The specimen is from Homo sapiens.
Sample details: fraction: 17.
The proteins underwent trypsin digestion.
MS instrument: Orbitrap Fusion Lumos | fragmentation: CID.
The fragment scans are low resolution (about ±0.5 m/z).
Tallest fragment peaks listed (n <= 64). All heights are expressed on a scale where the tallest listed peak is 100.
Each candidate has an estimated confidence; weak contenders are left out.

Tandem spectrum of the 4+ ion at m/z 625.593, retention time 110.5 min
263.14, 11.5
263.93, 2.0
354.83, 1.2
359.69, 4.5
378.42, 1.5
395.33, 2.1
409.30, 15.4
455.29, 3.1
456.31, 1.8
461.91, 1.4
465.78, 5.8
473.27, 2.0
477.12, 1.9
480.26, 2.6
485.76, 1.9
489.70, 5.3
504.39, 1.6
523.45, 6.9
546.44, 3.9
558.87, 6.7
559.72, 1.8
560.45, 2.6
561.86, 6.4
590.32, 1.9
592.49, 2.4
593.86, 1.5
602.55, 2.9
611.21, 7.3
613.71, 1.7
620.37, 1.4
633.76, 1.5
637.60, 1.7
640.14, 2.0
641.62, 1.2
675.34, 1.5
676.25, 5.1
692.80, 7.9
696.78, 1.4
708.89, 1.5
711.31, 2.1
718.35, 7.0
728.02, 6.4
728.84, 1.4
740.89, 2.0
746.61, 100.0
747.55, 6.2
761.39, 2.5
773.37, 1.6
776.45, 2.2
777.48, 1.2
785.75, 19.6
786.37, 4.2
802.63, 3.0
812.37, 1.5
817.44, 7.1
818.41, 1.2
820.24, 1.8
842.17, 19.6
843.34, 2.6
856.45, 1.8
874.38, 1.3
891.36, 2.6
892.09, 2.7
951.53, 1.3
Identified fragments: 746.61 [b13+++], 785.75 [y9++], 842.17 [y10++], 409.30 [b5++], 263.14 [y2], 817.44 [b5], 718.35 [b4], 523.45 [b7++], 558.87 [b8++], 728.02 [y8++], 818.41 [b5 isotope]
Leading candidate: [TMT6plex]-DMNQVLDAYENK[TMT6plex]K[TMT6plex]PF
Assignment confidence: very strong, 99%
Modified residues: a TMT 6/10/11-plex tag on the N-terminus, a TMT 6/10/11-plex tag on K12 and a TMT 6/10/11-plex tag on K13
Molecular formula: C104[13C]12H182N23[15N]3O32S
Cleavages seen: 6 of 14
Taxon: Homo sapiens
Cleavage: one end was not made by the enzyme